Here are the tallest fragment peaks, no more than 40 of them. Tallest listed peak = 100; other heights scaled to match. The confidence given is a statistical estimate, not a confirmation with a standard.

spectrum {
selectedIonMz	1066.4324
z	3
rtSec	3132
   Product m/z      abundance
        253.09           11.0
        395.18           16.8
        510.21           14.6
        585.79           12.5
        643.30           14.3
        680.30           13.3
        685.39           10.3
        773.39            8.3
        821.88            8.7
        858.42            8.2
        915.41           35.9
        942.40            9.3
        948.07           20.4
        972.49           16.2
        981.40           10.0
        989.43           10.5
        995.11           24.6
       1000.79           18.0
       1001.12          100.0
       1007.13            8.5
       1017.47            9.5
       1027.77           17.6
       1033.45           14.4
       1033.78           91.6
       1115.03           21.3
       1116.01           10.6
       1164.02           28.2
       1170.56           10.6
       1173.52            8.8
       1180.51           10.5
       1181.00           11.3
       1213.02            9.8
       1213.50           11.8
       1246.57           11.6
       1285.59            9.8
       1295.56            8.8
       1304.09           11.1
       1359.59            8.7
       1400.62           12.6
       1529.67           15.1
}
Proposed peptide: WAHDK[Label:2H(4)]FS[Phospho]GEEGEIEDDES[Phospho]GTENR[Label:13C(6)]EEK[Label:2H(4)]
Chance of being right: 0.85
Runners-up: another sequence or form (0.15)
Mods: a SILAC label on K5, phosphorylation on S7, phosphorylation on S18, a heavy SILAC label on R23 and a SILAC label on K26 | Molecular formula: C119[13C]6H177[2H]8N35O59P2 | Calculated monoisotopic mass: 3196.2731 Da | Intensity explained: 40% | Backbone bonds with an ion: 4 of 25 | Protein match: Thyroid hormone receptor-associated protein 3 (THRAP3, Q9Y2W1) | Protein positions: 922-947 | Order not fixed by the main ion series: W1-H3, K5-S18, G19-E21, N22-K26
Fragment ions:
685.39: y5
972.49: y8 +GTE
395.18: b3 +WAH
510.21: b4 +D
1170.56: y10-H3PO4
585.79: y10-H3PO4++
1285.59: y11-H3PO4
643.30: y11-H3PO4++
1400.62: y12-H3PO4
1529.67: y13-H3PO4
821.88: y14-H3PO4++
1295.56: y22-H3PO4++
858.42: b7-H3PO4
1173.52: b10-H3PO4
1359.59: b12-H3PO4
680.30: b12-H3PO4++
1033.78: precursor-H3PO4+++

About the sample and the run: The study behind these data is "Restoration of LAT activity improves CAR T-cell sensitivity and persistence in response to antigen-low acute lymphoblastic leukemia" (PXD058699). The sample derives from Homo sapiens. Sample details: strain: Jurkat (CD22BBz CAR clone) co-incubated with NALM6; material: cells; time: 15 min co-incubation; extract: phosphopeptides (TiO2 and Fe-NTA enrichment); fraction: high pH fraction 6. Enzyme used for proteolysis: trypsin. Fragmentation was carried out by HCD, with Q Exactive HF-X as the instrument.